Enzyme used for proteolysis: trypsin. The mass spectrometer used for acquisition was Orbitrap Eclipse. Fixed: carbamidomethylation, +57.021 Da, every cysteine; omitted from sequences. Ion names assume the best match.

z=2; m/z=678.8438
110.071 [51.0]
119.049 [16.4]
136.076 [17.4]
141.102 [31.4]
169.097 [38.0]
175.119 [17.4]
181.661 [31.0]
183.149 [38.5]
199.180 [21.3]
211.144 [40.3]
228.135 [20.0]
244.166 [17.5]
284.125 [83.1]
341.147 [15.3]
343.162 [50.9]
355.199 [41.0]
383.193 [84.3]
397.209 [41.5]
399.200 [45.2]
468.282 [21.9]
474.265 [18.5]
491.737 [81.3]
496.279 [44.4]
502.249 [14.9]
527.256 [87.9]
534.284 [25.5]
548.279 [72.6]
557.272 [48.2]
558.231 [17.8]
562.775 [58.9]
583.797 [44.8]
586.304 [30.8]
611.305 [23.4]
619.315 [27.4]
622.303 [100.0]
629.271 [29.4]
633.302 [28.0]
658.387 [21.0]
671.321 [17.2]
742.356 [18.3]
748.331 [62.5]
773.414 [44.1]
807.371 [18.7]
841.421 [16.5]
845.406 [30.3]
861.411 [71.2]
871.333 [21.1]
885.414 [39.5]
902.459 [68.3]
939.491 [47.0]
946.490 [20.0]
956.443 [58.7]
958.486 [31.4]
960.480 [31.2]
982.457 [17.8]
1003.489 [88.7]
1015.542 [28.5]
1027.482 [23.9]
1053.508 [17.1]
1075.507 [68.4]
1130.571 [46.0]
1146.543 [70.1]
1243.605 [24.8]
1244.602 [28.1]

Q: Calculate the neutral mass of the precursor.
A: 1355.673 Da, the result of (m/z minus 1.00728) times 2.

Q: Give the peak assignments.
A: 399.200 -> y4, 633.302 -> y6 +AY, 748.331 -> y7 +D, 861.411 -> y8 +I, 960.480 -> y9 +V, 1075.507 -> y10 +D, 1146.543 -> y11 +A, 1243.605 -> y12 +P, 622.303 -> y12++, 211.144 -> b2 +IP, 397.209 -> b4 +AD, 496.279 -> b5 +V, 958.486 -> b9, 548.279 -> b10++ +H, 583.797 -> b11++ +A, 619.315 -> b12++ +A, 183.149 -> a2, 468.282 -> a5, 284.125 -> internal PAD, 383.193 -> internal PADV, 611.305 -> internal PADVID, 110.071 -> imm(H), 136.076 -> imm(Y), 1244.602 -> y12 iso1

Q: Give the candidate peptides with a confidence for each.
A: IPADVIDAYHAAT
Conf.: near certain
Runners-up: -

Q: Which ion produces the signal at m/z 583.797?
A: It is b11++ at m/z 583.797: the first 11 residues (IPADVIDAYHA), charge 2+.

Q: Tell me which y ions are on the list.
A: y4, y6, y7, y8, y9, y10, y11 and y12.